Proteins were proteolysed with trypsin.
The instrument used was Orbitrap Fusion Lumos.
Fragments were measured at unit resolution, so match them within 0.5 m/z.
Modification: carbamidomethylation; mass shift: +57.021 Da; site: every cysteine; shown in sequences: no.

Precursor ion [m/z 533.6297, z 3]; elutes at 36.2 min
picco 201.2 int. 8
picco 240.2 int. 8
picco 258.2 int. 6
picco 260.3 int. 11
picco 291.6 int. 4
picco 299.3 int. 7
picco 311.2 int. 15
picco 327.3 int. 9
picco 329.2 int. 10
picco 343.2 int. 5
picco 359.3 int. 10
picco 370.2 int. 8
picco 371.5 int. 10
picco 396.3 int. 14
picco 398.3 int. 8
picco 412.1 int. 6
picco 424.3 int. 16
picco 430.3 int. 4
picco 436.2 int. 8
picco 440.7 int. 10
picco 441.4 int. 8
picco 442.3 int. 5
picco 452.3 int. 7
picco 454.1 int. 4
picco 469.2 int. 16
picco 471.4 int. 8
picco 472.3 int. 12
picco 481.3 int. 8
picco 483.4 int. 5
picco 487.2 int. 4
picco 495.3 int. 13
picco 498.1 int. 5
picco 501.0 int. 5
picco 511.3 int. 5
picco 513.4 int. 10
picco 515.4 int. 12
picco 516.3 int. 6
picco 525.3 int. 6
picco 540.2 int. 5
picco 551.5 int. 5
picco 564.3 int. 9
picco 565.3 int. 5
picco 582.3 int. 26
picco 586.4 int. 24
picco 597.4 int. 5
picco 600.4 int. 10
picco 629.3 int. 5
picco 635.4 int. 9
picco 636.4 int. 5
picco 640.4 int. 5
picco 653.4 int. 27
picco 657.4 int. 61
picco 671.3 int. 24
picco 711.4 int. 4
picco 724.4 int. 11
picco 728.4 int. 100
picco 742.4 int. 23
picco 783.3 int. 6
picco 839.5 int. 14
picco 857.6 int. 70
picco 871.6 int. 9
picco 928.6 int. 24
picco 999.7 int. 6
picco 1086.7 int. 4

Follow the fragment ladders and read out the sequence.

The neutral mass is 1597.867 Da for the 3+ precursor at m/z 533.6297.

y ions: C-terminus first, starting mass water plus a proton (19.018):
y2 260.3: +241.3 = perhaps K/Q + L/I (order unknown)
y3 359.3: +99.0 = V
y4 472.3: +113.0 = L/I
y5 586.4: +114.1 = N
y6 657.4: +71.0 = A
y7 728.4: +71.0 = A
y8 857.6: +129.2 = E
y9 928.6: +71.0 = A
y10 999.7: +71.1 = A
y11 1086.7: +87.0 = S
Taking the last y ion from MH+ leaves 512.2 = a gap, left open

We read the b series from the N-terminus, starting from a proton (1.007):
b2 258.2: +257.2 = perhaps A + W, or C(+57.02) + P, or E + K/Q, or R + T (order unknown)
b3 329.2: +71.0 = A
b5 513.4: +184.2 = perhaps A + L/I, or P + S (order unknown)
b6 600.4: +87.0 = S
b7 671.3: +70.9 = A
b8 742.4: +71.1 = A
b9 871.6: +129.2 = E

Putting the steps together: (257.2 Da)A(184.2 Da)SAAEAANLV(241.3 Da). This is not a full sequence. Mass does not tell L from I, so L stands for either.

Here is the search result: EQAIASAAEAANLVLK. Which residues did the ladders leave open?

257.2 = EQ (calculated 257.101)
184.2 = IA (calculated 184.121)
241.3 = LK (calculated 241.179)
Peptide mass: 1597.868 Da (calculated).

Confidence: 0.99
Fragment annotation: 728.4 y7, 857.6 y8, 657.4 y6, 653.4 b7-H2O, 582.3 b6-H2O, 586.4 y5, 928.6 y9, 671.3 b7, 742.4 b8, 311.2 b3-H2O, 839.5 y8-H2O, 495.3 b5-H2O, 472.3 y4, 260.3 y2, 329.2 b3, 359.3 y3, 600.4 b6, 513.4 b5, 564.3 b12^2+, 871.6 b9, 436.2 b9^2+, 240.2 b2-H2O, 999.7 y10, 258.2 b2, 640.4 y6-NH3, 711.4 y7-NH3, 1086.7 y11